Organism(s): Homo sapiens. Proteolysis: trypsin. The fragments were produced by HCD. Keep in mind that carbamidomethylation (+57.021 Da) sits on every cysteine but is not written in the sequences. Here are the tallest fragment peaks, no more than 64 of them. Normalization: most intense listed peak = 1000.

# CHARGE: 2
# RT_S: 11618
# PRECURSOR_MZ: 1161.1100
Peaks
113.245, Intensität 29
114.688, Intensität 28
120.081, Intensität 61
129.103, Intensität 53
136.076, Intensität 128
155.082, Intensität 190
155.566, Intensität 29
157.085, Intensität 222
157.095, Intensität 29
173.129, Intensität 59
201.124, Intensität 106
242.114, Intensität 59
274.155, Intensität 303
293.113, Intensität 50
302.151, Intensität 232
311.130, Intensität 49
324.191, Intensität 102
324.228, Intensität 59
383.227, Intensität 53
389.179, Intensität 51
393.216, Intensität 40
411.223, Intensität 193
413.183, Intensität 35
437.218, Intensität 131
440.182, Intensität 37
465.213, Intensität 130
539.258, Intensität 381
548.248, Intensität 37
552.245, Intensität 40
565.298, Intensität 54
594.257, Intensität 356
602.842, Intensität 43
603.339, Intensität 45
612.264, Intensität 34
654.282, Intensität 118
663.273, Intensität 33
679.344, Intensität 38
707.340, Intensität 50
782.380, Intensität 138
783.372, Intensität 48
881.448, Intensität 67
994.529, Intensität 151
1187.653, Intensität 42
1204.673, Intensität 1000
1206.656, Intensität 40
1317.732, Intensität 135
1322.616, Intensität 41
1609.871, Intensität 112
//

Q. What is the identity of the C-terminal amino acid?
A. R = arginine.

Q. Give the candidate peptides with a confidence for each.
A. (pyro)-QVLSPGFYEIPILVKDSYNR
Match confidence: firm

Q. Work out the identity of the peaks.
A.
m/z 539.258: y4
m/z 654.282: y5
m/z 782.380: y6
m/z 881.448: y7
m/z 994.529: y8
m/z 1204.673: y10
m/z 602.842: y10(2+)
m/z 1609.871: y13
m/z 324.191: b3
m/z 411.223: b4
m/z 565.298: b6
m/z 1187.653: y10-NH3
m/z 393.216: b4-H2O
m/z 383.227: a4
m/z 155.082: int. PG
m/z 173.129: int. LS-CO
m/z 201.124: int. LS
m/z 242.114: int. SPG
m/z 293.113: int. YE
m/z 302.151: int. PGF
m/z 324.228: int. IPI
m/z 389.179: int. SPGF
m/z 440.182: int. FYE
m/z 465.213: int. PGFY
m/z 594.257: int. PGFYE
m/z 707.340: int. PGFYEI
m/z 120.081: Imm-F
m/z 136.076: Imm-Y
m/z 603.339: y10(2+)+i

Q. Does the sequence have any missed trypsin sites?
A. 1, after K15.

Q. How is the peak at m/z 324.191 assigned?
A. mz=324.191; ion=b3; description=the first 3 residues (QVL), charge 1+

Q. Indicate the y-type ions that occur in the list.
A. y4, y5, y6, y7, y8, y10 and y13.